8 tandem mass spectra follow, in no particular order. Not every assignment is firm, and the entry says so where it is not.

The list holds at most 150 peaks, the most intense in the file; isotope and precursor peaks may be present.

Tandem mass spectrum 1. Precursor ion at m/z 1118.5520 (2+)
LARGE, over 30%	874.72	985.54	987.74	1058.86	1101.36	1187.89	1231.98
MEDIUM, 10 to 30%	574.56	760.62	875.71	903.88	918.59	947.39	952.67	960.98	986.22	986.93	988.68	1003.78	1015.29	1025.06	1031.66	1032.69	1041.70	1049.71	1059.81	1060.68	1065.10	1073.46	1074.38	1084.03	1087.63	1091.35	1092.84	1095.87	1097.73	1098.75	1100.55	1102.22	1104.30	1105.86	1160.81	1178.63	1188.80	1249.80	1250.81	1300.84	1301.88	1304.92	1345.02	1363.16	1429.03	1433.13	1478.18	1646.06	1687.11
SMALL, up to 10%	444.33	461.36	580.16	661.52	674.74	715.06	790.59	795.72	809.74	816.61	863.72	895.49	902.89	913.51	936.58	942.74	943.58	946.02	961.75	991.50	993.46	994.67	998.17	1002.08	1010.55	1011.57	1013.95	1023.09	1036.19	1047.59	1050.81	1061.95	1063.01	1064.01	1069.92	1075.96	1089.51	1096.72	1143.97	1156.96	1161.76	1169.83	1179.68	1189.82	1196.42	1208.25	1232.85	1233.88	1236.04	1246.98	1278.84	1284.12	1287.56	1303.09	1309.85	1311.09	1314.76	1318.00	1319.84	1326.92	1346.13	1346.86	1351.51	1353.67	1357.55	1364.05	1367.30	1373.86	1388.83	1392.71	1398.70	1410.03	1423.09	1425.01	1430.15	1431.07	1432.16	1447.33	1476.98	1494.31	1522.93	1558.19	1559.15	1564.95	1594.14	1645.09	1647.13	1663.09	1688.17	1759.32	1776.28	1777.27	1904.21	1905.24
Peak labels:
- y4, 461.36
- y5 +I, 574.56
- y7 +SV, 760.62
- y8 +N, 874.72
- y9 +L, 987.74
- y10 +A, 1058.86
- y11 +E, 1187.89
- y12 +L, 1300.84
- y13 +Q, 1429.03
- y15 +EE, 1687.11
- b8, 936.58
- b9 +L, 1049.71
- b10 +E, 1178.63
- b11 +A, 1249.80
- b13 +LN, 1476.98
- b15 +SV, 1663.09
- y11-H2O, 1169.83
- b6-H2O, 661.52
- b7-H2O, 790.59
- b8-H2O, 918.59
- b9-H2O, 1031.66
- b10-H2O, 1160.81
- b15-H2O, 1645.09
- b15-NH3, 1646.06
- y8+i, 875.71
- y9+i, 988.68
- b9+i, 1050.81
- y10+i, 1059.81
- b10+i, 1179.68
- y11+i, 1188.80
- b11+i, 1250.81
- y12+i, 1301.88
- y13+i, 1430.15
- b15-NH3+i, 1647.13
- y15+i, 1688.17
Top candidate: ESVSFEEQLEALNSVIQEGK (firm)
Molecular formula: C96H154N24O37
Mass error: -0.5 ppm
Matched intensity: 34%
Bond coverage: 10 of 19
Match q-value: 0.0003
Residues the ladder does not order: E1-F5, S14-V15, Q17-K20

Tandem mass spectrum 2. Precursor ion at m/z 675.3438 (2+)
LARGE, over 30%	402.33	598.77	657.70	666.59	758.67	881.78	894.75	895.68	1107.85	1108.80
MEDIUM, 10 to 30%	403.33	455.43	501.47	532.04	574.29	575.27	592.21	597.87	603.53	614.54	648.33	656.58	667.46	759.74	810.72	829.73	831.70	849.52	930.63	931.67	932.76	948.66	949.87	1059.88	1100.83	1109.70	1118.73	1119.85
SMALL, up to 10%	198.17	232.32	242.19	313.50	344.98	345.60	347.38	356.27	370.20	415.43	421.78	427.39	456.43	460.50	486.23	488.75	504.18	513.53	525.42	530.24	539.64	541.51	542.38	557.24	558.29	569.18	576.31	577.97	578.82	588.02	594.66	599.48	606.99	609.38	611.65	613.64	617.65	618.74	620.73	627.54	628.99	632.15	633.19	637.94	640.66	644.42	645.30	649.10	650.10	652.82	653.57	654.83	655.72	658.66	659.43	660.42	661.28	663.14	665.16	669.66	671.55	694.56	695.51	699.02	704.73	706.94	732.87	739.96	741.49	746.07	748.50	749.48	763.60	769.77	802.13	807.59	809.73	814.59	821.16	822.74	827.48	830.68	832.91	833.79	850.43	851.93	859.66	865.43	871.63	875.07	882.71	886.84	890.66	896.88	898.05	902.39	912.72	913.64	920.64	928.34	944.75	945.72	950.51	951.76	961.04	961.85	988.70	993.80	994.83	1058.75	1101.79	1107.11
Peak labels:
- y2 +GR, 232.32
- y4 +GL, 402.33
- y5 +V, 501.47
- y6 +L, 614.54
- y7 +G, 671.55
- y8 +S, 758.67
- y9 +A, 829.73
- y10 +D, 944.75
- y11 +N, 1058.75
- y12(2+) +F, 603.53
- b6, 592.21
- b9 +SGL, 849.52
- b10 +V, 948.66
- b12 +GL, 1118.73
- b6-H2O, 574.29
- b6-NH3, 575.27
- b10-H2O, 930.63
- b12-H2O, 1100.83
- prec-H2O(2+), 666.59
- y4+i, 403.33
- b6-NH3+i, 576.31
- y8+i, 759.74
- y9+i, 830.68
- b9+i, 850.43
- b12-H2O+i, 1101.79
- b12+i, 1119.85
Top candidate: GSFNDASGLVGLGR (firm)
Molecular formula: C57H92N18O20
Mass error: -0.4 ppm
Matched intensity: 32%
Bond coverage: 10 of 13
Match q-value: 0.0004
Residues the ladder does not order: G1-S2, G11-L12, G13-R14

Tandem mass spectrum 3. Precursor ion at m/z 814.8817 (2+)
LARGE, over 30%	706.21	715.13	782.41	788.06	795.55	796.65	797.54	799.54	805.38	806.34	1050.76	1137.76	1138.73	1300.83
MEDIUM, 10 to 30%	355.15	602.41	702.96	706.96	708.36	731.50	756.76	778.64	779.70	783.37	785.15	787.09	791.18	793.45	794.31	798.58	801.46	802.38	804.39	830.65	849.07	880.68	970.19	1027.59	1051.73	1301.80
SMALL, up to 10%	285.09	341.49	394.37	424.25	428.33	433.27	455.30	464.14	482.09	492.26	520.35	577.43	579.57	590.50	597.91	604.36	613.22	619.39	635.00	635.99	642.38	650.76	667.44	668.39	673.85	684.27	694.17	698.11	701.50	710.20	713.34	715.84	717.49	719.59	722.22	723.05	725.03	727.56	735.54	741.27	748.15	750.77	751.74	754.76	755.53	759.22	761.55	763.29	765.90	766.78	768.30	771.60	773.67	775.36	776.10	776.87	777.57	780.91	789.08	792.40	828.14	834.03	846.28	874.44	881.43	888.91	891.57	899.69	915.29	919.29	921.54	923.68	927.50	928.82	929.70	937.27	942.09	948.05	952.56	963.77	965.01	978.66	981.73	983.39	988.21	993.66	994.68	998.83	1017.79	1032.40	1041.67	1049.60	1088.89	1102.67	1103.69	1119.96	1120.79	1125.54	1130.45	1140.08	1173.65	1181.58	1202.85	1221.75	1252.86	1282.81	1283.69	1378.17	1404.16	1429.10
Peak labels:
- y3 +HGK, 341.49
- y4 +S, 428.33
- y6 +SS, 602.41
- y7 +E, 731.50
- y8 +V, 830.65
- y9 +Y, 993.66
- y10 +G, 1050.76
- y11 +S, 1137.76
- y12 +Y, 1300.83
- y13(2+) +Q, 715.13
- b5, 579.57
- b7 +GY, 799.54
- b9 +VE, 1027.59
- y12-H2O, 1282.81
- b6-NH3, 619.39
- b8-H2O, 880.68
- y14(2+) or a7, 771.60
- prec-H2O(2+), 806.34
- y9+i, 994.68
- y10+i, 1051.73
- y11+i, 1138.73
- y12+i, 1301.80
Top candidate: SLQYSGYVESSSHGK (firm)
Molecular formula: C70H105N19O26
Mass error: +0.6 ppm
Matched intensity: 29%
Bond coverage: 10 of 14
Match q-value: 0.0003
Residues the ladder does not order: S1-L2, H13-K15

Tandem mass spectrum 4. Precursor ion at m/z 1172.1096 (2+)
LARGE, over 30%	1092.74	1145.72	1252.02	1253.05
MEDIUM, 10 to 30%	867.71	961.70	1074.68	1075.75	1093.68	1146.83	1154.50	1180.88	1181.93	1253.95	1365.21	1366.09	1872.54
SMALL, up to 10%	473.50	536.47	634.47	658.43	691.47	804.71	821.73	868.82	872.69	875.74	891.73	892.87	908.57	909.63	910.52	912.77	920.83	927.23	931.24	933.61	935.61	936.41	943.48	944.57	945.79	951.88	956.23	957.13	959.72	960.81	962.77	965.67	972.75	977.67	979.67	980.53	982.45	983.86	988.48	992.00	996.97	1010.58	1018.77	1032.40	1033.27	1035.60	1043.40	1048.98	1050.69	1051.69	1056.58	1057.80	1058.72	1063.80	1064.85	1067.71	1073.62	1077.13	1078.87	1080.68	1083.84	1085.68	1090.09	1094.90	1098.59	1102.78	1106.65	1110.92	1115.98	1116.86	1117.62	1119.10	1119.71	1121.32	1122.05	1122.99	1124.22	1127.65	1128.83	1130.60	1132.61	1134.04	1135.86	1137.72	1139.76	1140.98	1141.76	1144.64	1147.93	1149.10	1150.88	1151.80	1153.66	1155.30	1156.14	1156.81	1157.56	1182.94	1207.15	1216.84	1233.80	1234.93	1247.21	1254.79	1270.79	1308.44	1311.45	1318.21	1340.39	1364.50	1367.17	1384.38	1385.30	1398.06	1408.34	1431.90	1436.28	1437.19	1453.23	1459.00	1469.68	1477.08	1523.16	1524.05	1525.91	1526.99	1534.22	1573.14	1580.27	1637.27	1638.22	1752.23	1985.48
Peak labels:
- y4, 473.50
- y8, 867.71
- y9 +E, 996.97
- y10 +S, 1083.84
- y11 +P, 1180.88
- y12 +A, 1252.02
- y13 +I, 1365.21
- y15 +SA, 1523.16
- y16 +G, 1580.27
- y17 +G, 1637.27
- y18 +D, 1752.23
- b9, 908.57
- b10 +A, 979.67
- b11 +I, 1092.74
- b10-H2O, 961.70
- b11-H2O, 1074.68
- b12-H2O, 1145.72
- y8+i, 868.82
- b9+i, 909.63
- b10-H2O+i, 962.77
- b10+i, 980.53
- b11-H2O+i, 1075.75
- b11+i, 1093.68
- b12-H2O+i, 1146.83
- y11+i, 1181.93
- y12+i, 1253.05
- y13+i, 1366.09
- y15+i, 1524.05
- y17+i, 1638.22
Top candidate: DIYEADGGSAIAPSEPLALLVNK (good)
Molecular formula: C104H167N25O36
Mass error: +1.7 ppm
Matched intensity: 50%
Bond coverage: 12 of 22
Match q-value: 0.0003
Residues the ladder does not order: D1-A5, P16-L19, L20-K23

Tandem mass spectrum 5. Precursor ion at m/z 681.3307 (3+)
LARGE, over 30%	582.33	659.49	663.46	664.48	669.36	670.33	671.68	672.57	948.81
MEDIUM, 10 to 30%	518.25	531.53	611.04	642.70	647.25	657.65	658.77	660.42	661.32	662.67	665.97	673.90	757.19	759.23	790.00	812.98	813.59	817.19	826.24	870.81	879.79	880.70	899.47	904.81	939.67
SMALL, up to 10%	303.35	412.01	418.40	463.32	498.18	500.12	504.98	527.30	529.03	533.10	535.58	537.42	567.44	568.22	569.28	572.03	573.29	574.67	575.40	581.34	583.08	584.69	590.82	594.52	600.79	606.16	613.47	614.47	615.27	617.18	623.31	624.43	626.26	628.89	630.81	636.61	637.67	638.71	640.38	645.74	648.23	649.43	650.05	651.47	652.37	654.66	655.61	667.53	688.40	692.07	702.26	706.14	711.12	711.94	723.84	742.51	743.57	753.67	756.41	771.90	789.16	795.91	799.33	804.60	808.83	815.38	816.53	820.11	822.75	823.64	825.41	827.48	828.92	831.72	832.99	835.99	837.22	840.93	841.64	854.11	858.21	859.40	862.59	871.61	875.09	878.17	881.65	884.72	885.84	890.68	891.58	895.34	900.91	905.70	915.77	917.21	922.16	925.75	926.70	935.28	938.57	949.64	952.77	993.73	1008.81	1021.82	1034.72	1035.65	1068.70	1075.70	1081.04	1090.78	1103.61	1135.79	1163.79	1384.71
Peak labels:
- y3 +GVK, 303.35
- y4 +D, 418.40
- y5 +L, 531.53
- y6 +Q, 659.49
- y7 +Y, 822.75
- y8 +G, 879.79
- y9 +E, 1008.81
- b5, 613.47
- b6 +E, 742.51
- b8 +YE, 1034.72
- b9 +E, 1163.79
- b9(2+), 582.33
- b10(2+) +G, 611.04
- b13(2+) +YQL, 812.98
- b14(2+) +D, 870.81
- b16(2+) +GV, 948.81
- b16-H2O(2+), 939.67
- y6+i, 660.42
- y7+i, 823.64
- y8+i, 880.70
- b8+i, 1035.65
Top candidate: VVREEEYEEGYQLDGVK (firm)
Molecular formula: C89H136N22O33
Mass error: +3.1 ppm
Matched intensity: 22%
Bond coverage: 10 of 16
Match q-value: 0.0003
Residues the ladder does not order: V1-E5, Y7-E8, G15-V16

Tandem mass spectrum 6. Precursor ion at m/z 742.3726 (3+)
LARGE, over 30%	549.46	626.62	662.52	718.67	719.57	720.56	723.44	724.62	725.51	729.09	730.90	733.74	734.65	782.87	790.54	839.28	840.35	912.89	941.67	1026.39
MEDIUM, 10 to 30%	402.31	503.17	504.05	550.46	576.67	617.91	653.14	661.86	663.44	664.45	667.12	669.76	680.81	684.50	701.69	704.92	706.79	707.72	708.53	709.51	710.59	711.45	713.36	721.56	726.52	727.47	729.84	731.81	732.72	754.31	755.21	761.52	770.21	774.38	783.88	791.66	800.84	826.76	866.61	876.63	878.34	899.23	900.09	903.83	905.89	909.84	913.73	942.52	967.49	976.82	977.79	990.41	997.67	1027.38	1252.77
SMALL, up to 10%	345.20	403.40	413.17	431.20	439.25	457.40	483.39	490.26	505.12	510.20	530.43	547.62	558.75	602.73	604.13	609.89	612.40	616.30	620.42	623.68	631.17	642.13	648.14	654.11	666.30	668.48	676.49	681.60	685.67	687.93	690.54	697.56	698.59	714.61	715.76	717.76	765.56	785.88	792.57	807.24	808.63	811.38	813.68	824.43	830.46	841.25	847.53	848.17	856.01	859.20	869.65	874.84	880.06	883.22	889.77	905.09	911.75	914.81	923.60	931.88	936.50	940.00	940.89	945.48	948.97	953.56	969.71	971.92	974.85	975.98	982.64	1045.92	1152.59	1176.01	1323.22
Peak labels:
- y4, 402.31
- y5 +F, 549.46
- y6 +L, 662.52
- y7 +G, 719.57
- y8 +A, 790.54
- b11, 1152.59
- b12(2+) +V, 626.62
- b13(2+) +A, 661.86
- b14(2+) +L, 718.67
- b17(2+) +AGL, 839.28
- b18(2+) +F, 912.89
- b20(2+) +GA, 976.82
- b21(2+) +V, 1026.39
- y4+i, 403.40
- y6+i, 663.44
- y7+i, 720.56
- y8+i, 791.66
Top candidate: M[Oxidation]FNDDVQGTAGVALAGLFGAVR (firm)
Molecular formula: C97H153N27O31S
Mass error: +0.6 ppm
Matched intensity: 28%
Bond coverage: 10 of 21
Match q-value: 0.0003
Residues the ladder does not order: M1-G11, G19-A20

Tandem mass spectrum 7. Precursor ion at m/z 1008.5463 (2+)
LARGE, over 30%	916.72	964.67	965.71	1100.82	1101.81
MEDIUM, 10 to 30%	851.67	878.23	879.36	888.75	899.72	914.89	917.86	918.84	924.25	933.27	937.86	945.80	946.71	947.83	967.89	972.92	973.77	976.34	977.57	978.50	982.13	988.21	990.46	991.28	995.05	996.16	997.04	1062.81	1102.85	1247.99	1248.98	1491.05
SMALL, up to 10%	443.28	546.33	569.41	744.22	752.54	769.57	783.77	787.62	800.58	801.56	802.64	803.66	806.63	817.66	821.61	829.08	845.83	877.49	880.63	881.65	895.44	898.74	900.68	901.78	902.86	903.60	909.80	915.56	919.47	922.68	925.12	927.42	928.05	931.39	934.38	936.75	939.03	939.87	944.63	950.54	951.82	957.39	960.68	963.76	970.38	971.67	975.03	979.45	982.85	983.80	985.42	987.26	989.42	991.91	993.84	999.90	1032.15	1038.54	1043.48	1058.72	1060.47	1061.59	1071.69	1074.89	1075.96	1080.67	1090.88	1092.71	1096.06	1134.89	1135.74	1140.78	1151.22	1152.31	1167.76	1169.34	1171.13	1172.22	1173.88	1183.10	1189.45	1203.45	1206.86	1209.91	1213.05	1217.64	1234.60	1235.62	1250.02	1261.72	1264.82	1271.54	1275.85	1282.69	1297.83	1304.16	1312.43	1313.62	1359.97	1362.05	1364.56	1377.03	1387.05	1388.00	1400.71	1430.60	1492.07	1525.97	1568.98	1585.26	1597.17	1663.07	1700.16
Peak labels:
- y10, 1100.82
- y11 +F, 1247.99
- y12 +E, 1377.03
- y13 +N, 1491.05
- b7, 769.57
- b8 +F, 916.72
- b7-NH3, 752.54
- b8-H2O, 898.74
- b8-NH3, 899.72
- b10-H2O, 1092.71
- a8 or y8-H2O, 888.75
- b8-NH3+i, 900.68
- b8+i, 917.86
- y10+i, 1101.81
- y11+i, 1248.98
- y13+i, 1492.07
Top candidate: LLEAVNEFPPTM[Oxidation]LILGSR (tentative)

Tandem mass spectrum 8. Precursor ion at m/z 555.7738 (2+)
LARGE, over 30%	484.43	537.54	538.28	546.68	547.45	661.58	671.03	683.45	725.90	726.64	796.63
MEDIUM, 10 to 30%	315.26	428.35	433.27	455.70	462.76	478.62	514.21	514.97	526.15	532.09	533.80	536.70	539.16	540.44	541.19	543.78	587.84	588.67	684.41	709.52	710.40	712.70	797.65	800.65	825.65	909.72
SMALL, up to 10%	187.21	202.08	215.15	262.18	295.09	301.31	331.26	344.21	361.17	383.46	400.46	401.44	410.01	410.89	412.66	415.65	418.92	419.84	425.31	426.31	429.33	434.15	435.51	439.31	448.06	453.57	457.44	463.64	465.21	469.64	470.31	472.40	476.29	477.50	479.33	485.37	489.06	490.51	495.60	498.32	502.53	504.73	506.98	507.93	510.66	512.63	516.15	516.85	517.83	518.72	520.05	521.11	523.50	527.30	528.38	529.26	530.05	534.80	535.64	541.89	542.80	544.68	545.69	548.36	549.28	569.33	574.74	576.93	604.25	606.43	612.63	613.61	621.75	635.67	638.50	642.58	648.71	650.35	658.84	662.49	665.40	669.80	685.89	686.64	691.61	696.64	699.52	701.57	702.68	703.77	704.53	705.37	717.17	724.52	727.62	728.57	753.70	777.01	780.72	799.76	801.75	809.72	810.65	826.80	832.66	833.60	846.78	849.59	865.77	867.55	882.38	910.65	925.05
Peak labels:
- y3 +YSR, 425.31
- y5 +EE, 683.45
- y6 +L, 796.63
- y7 +L, 909.72
- y7(2+), 455.70
- y8(2+) +N, 512.63
- b3 +SNL, 315.26
- b4 +L, 428.35
- b6 +EE, 686.64
- b7 +Y, 849.59
- b5-NH3, 540.44
- prec-H2O(2+), 546.68
- b4+i, 429.33
- y5+i, 684.41
- y6+i, 797.65
- y7+i, 910.65
Top candidate: SNLLEEYSR (good)
Molecular formula: C47H75N13O18
Mass error: -2.0 ppm
Matched intensity: 21%
Bond coverage: 6 of 8
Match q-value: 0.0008
Organism: Selaginella moellendorffii
Residues the ladder does not order: S8-R9

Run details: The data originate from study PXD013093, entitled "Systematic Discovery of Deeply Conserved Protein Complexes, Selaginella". The sample comes from Selaginella moellendorffii. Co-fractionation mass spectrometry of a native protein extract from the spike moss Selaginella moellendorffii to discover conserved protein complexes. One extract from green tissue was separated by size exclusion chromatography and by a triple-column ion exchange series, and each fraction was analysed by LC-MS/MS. The proteins had been digested by trypsin. Mass spectrometer used: Orbitrap Fusion Lumos. Fragment tolerance: 0.5 m/z.